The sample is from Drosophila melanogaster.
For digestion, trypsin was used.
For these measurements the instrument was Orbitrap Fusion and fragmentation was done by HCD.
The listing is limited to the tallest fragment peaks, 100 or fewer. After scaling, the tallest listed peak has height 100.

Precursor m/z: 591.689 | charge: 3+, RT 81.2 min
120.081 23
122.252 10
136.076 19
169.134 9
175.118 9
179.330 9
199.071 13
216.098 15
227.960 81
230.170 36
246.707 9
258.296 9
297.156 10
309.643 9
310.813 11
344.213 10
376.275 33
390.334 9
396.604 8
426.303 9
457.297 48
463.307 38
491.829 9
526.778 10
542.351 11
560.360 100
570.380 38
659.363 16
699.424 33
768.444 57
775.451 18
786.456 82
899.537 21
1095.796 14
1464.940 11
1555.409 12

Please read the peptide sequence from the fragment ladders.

A neutral mass of 1772.045 Da follows from the precursor at m/z 591.689 with charge 3+.

y series | from C-terminus | start H2O + H+ (19.018):
y1 376.275: +357.257 = K(+229.16)
y2 463.307: +87.032 = S
y3 560.360: +97.053 = P
y5 775.451: +215.091 = a gap that could be N + T, or Q + S
From the final y ion to the whole peptide (MH+): 997.60 = an unread stretch

Reading the b ions from the N-terminus, with a proton (1.007) as the start:
b1 344.213: +343.206 = N with the terminal +229.16
b2 457.297: +113.084 = L/I
b3 570.380: +113.083 = L/I
b4 699.424: +129.044 = E
b5 786.456: +87.032 = S
b6 899.537: +113.081 = L/I

Given the precursor mass, the b ion at 899.537 and the y ion at 775.451 break bonds that are 99.07 apart: V

What the steps support is [TMT6plex]-NLLESLV<gap 215.091>PSK[TMT6plex]; they leave the rest open. Mass does not tell L from I, so L stands for either.

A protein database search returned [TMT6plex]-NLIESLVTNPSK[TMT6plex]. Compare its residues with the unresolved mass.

215.091 Da is TN, whose residues add up to 215.091.
Peptide mass: 1772.045 Da (calculated).

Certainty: firm
Ions assigned: 216.10 internal TN, 230.17 tag ion, 344.21 b1, 376.28 y1, 457.30 b2, 463.31 y2, 542.35 y3-H2O, 560.36 y3, 570.38 b3, 699.42 b4, 768.44 b5-H2O, 775.45 y5, 786.46 b5, 899.54 b6